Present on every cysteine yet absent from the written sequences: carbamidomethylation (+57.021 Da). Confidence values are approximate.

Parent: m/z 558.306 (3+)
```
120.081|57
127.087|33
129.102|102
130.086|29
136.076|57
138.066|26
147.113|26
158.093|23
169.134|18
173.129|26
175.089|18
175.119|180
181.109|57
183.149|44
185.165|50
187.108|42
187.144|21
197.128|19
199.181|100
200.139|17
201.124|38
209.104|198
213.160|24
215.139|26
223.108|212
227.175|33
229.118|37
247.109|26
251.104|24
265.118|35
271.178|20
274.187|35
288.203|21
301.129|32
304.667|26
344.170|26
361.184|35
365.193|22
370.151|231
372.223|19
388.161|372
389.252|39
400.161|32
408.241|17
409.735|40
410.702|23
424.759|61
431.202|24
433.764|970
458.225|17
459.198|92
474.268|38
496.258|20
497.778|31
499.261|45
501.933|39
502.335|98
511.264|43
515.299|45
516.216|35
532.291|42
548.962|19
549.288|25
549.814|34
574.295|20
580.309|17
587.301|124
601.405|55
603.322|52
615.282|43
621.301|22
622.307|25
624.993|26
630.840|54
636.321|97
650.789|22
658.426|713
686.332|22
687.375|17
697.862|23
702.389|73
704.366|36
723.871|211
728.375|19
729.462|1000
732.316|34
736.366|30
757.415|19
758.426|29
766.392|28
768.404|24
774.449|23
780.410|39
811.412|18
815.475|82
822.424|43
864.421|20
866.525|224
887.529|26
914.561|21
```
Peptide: ISVMGGEQAAAVLATVR [55%]; or IIGEFTGAVPEREVR [10%]; or anything else [35%]
Another sequence also explains some of the peaks.
Neutral mass: 1671.896 Da
Interpreted peaks for the leading candidate: 175.119 (y1); 274.187 (y2); 658.426 (y6); 729.462 (y7); 780.410 (y16^2); 201.124 (b2); 158.093 (y1-NH3); 271.178 (y5-H2O^2); 173.129 (a2)

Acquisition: Biological source: Frankia alni ACN14a. The sample: strain: ACN14a. The digesting enzyme was trypsin. The instrument was Q Exactive.